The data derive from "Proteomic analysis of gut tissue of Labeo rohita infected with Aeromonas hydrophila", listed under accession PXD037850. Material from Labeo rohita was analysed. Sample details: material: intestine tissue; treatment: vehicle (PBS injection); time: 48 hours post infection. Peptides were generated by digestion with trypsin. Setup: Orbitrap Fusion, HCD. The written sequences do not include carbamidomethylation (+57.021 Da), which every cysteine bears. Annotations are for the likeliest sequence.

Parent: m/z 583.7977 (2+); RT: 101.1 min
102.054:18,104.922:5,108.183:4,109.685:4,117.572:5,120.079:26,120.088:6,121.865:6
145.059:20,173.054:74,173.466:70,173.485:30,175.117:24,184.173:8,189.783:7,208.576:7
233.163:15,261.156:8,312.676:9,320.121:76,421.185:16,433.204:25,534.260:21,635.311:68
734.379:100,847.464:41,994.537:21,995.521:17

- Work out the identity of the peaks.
  175.12 y1 | 421.19 y3 | 635.31 y5 | 734.38 y6 | 847.46 y7 | 994.54 y8 | 173.05 b1 | 320.12 b2 | 433.20 b3 | 145.06 a1 | 233.16 internal-FI-28 | 261.16 internal-FI | 102.05 immonium E | 120.08 immonium F

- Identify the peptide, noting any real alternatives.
  (+43.01)-EFIVTLMDR
Match probability: 90%

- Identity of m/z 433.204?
  m/z 433.204 is labelled b3, which refers to the first 3 residues (EFI), charge 1+.